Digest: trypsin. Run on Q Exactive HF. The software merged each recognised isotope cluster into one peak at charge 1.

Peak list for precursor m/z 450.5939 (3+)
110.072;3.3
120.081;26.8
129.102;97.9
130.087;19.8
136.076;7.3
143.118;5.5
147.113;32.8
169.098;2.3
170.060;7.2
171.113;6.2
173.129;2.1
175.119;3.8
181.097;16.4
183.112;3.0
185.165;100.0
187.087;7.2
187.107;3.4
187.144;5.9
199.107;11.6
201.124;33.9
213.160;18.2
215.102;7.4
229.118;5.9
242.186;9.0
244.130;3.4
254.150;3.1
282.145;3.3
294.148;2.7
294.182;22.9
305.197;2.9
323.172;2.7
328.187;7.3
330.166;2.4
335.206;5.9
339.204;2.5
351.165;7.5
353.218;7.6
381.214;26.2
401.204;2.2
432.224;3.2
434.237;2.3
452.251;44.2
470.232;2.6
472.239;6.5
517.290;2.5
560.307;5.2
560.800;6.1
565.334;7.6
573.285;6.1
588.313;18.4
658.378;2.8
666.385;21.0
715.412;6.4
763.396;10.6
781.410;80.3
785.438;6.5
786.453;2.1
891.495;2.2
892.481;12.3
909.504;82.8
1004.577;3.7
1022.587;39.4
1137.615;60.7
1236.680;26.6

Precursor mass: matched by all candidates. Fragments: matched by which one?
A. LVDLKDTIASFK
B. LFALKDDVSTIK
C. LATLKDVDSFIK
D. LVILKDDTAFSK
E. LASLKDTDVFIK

A.

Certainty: 0.99
Marked peaks: 120.08 -> imm. F | 129.10 -> y1-18 | 130.09 -> y1-17 | 147.11 -> y1 | 185.17 -> a2 | 187.11 -> internal-VD-28 | 201.12 -> internal-DL-28 | 213.16 -> b2 | 215.10 -> internal-VD | 229.12 -> internal-DL | 242.19 -> internal-LK | 244.13 -> internal-KD | 294.18 -> y2 | 328.19 -> b3 | 330.17 -> internal-DTI | 381.21 -> y3 | 401.20 -> internal-DTIA | 434.24 -> y4-18 | 452.25 -> y4 | 472.24 -> internal-DLKD | 560.31 -> y10-18^2 | 560.80 -> y10-17^2 | 565.33 -> y5 | 666.39 -> y6 | 763.40 -> y7-18 | 781.41 -> y7 | 785.44 -> b7 | 891.50 -> y8-18 | 892.48 -> y8-17 | 909.50 -> y8 | 1004.58 -> y9-18 | 1022.59 -> y9 | 1137.62 -> y10 | 1236.68 -> y11